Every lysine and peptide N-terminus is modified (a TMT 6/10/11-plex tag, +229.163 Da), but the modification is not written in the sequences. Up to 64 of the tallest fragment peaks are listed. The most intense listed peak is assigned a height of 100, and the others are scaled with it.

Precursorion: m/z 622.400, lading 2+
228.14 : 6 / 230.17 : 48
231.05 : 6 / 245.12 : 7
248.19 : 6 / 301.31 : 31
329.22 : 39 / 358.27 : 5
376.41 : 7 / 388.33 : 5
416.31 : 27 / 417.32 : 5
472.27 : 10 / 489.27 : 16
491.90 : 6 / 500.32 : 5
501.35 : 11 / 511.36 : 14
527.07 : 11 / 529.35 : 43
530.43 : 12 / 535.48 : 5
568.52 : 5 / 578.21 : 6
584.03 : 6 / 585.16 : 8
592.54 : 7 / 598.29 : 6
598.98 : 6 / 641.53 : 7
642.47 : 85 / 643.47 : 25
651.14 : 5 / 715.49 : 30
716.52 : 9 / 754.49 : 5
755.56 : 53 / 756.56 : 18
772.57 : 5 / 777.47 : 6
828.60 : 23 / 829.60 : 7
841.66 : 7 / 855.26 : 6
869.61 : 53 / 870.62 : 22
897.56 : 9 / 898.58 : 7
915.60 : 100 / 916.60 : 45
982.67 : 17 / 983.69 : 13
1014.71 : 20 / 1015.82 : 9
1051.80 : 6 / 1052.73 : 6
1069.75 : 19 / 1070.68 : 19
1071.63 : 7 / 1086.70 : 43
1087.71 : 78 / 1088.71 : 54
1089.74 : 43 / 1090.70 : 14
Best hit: VSLLLNLSR
Assignment confidence: 99%
Mods: only the fixed ones; Share of listed intensity explained: 61%; Bonds covered: 8 of 8; Protein's organism: Homo sapiens; Measured neutral mass: 1242.785 Da
Matched peaks: 301.31 -> a1, 329.22 -> b1, 388.33 -> a2, 416.31 -> b2, 417.32 -> b2 iso1, 472.27 -> y4-NH3, 489.27 -> y4, 501.35 -> a3, 511.36 -> b3-H2O, 529.35 -> b3, 530.43 -> b3 iso1, 642.47 -> b4, 643.47 -> b4 iso1, 715.49 -> y6, 716.52 -> y6 iso1, 755.56 -> b5, 756.56 -> b5 iso1, 828.60 -> y7, 829.60 -> y7 iso1, 841.66 -> a6, 869.61 -> b6, 870.62 -> b6 iso1, 897.56 -> y8-H2O, 915.60 -> y8, 916.60 -> y8 iso1, 982.67 -> b7, 983.69 -> b7 iso1, 1051.80 -> b8-H2O, 1069.75 -> b8

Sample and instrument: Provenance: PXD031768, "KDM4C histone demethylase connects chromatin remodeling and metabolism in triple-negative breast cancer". The biological material was derived from Homo sapiens. Conditions of this sample: extract: KDM4C chromatin immunoprecipitation (RIME). The protease here was trypsin. Run on LTQ Orbitrap Velos, fragmented with CID. MS2 resolution: low (0.5 m/z tolerance).